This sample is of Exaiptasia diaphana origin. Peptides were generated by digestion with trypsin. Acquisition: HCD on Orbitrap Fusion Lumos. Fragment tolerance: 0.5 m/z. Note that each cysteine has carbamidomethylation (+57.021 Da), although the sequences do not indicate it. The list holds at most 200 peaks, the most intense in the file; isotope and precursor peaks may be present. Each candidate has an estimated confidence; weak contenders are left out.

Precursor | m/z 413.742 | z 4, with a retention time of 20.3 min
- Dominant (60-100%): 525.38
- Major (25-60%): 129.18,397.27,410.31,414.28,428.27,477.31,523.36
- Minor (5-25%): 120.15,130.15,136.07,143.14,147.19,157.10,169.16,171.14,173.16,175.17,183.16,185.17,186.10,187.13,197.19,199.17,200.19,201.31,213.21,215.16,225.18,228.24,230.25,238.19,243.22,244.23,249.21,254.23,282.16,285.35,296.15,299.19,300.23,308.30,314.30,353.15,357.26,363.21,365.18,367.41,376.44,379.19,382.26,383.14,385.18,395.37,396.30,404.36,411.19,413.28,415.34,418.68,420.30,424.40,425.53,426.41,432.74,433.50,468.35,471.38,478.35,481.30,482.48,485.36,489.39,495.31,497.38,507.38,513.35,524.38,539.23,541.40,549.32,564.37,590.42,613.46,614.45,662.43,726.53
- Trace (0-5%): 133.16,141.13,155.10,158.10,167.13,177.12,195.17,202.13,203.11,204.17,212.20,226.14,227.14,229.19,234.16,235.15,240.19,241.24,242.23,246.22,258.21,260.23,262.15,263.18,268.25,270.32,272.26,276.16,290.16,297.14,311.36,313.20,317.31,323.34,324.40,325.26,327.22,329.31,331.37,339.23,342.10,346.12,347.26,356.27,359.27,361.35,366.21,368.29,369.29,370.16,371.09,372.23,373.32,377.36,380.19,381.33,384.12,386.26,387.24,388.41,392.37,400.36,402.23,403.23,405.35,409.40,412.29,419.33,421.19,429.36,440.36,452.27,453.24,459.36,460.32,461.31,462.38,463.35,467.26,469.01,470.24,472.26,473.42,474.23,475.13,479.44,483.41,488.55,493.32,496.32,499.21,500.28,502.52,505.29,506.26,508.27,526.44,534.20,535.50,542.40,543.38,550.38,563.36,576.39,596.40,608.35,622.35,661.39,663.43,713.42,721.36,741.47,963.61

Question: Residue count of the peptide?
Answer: 15 residues long.

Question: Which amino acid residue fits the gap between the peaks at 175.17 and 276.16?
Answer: With a residue mass of 101.05, threonine (T) matches the gap of 100.99.

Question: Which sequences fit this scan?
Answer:
#1 KKDIHEIVLVGGSTR | 0.99

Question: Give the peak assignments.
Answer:
175.17,y(1)
276.16,y(2)
363.21,y(3)
477.31,y(5)
129.18,b(2) 2+
243.22,b(4) 2+
622.35,b(5)
376.44,b(6) 2+
432.74,b(7) 2+
963.61,b(8)
482.48,b(8) 2+
539.23,b(9) 2+
478.35,y(5) 13C